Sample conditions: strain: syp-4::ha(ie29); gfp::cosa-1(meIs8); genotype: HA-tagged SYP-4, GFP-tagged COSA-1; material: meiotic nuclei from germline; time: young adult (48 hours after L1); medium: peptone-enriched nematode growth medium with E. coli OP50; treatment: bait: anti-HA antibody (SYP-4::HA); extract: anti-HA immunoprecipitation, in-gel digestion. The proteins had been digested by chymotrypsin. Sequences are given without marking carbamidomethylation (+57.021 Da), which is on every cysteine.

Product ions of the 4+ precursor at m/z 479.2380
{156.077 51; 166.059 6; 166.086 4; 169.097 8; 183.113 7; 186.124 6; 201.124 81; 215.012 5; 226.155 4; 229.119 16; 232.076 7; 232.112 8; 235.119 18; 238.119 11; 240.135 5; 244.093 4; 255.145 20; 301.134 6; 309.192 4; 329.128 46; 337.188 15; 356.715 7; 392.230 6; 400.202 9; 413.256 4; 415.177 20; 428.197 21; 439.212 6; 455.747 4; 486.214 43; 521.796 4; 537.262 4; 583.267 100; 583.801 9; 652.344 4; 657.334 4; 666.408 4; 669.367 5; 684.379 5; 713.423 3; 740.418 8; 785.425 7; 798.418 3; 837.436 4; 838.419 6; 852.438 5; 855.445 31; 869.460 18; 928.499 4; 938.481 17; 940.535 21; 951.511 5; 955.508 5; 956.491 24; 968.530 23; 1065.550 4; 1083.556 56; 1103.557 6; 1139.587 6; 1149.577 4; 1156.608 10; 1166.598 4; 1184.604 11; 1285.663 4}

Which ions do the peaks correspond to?
156.08: y1+
255.15: y2+
415.18: y3+
486.21: y4+
583.27: y5+
229.12: b2+
684.38: b6+
869.46: b8+
968.53: b9+
1083.56: b10+
1184.60: b11+
852.44: b8-NH3+
951.51: b9-NH3+
1065.55: b10-H2O+
1166.60: b11-H2O+
583.80: b11-H2O++
657.33: b12-H2O++
201.12: a2+
940.54: a9+
1156.61: a11+
169.10: int PA
232.08: int AC
329.13: int PAC
428.20: int PACV

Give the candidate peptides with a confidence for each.
DLGNKRANVDTFPACVH
Probability correct: 99%

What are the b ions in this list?
b2, b6, b8, b9, b10 and b11.

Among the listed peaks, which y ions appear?
y1, y2, y3, y4 and y5.

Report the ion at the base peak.
m/z 583.267 represents y5+, namely the last 5 residues (PACVH), charge 1+.